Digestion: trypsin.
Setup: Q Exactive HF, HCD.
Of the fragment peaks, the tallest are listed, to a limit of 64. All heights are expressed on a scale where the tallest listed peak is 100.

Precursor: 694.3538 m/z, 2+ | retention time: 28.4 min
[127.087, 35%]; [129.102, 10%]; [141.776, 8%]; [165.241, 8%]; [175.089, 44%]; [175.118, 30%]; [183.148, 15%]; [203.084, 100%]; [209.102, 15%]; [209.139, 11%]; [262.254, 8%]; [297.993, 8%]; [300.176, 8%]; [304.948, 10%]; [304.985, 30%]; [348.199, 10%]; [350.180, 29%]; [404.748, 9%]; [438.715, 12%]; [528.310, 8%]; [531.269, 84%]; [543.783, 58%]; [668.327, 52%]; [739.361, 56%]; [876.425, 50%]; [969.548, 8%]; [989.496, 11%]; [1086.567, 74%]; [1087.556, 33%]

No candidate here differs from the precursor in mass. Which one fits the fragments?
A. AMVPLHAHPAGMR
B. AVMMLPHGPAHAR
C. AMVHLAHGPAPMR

Option A, AMVPLHAHPAGMR. b and y ions with a match: 9 for A, 3 for B and 4 for C.

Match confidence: very high, 99%
Identified fragments:
| m/z | ion |
|---|---|
| 175.089 | a2 |
| 175.118 | y1 |
| 203.084 | b2 |
| 209.102 | int. HA |
| 348.199 | int. PLH |
| 438.715 | y8^2 |
| 531.269 | y5 |
| 543.783 | y10^2 |
| 668.327 | y6 |
| 739.361 | y7 |
| 876.425 | y8 |
| 1086.567 | y10 |